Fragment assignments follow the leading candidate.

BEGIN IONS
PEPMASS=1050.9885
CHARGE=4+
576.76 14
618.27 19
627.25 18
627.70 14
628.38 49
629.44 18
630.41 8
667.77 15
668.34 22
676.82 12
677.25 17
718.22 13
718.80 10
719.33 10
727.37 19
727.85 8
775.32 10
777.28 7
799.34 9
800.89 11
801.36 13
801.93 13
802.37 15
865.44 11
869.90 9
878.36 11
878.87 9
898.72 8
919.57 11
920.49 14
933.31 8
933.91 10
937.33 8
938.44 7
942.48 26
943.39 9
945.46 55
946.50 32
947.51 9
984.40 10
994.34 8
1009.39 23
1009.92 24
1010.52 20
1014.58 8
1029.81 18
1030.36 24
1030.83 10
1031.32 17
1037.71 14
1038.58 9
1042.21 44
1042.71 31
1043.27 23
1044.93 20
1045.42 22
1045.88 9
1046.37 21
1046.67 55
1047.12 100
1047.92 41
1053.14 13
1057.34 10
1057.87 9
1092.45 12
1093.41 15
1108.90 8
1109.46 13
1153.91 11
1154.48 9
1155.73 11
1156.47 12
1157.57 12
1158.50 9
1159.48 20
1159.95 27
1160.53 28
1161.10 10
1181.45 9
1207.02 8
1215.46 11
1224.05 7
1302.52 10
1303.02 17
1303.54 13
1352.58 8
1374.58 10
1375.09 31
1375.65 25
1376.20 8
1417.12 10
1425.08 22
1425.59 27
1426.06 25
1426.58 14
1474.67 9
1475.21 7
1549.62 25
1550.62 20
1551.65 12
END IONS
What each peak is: 576.76 b10++, 676.82 b12++, 727.37 b13++, 777.28 y7+, 865.44 b7+, 942.48 b18++, 945.46 y17++, 1044.93 y20++, 1046.67 prec-H2O++++, 1092.45 b21++, 1108.90 y21++, 1156.47 b23++, 1159.48 y22++, 1207.02 b24++, 1224.05 y23++, 1302.52 y25++, 1352.58 b12+, 1375.09 y27++, 1425.08 y28++, 1474.67 y29++
Suggested sequence: EQDRAHQTGETVTGSGTQTQAGATQTVEQDSSHQTGRTSK
Certainty: 90%
Mods: none
Elemental formula: C165H270N58O71
Protein: Cornulin (CRNN, Q9UBG3)
Location: 216-255
Taxon: Homo sapiens

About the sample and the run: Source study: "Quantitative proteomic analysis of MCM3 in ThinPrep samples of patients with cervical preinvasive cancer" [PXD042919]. The sample was prepared from Homo sapiens. The protease here was trypsin. Fragment m/z values are accurate only to about 0.5.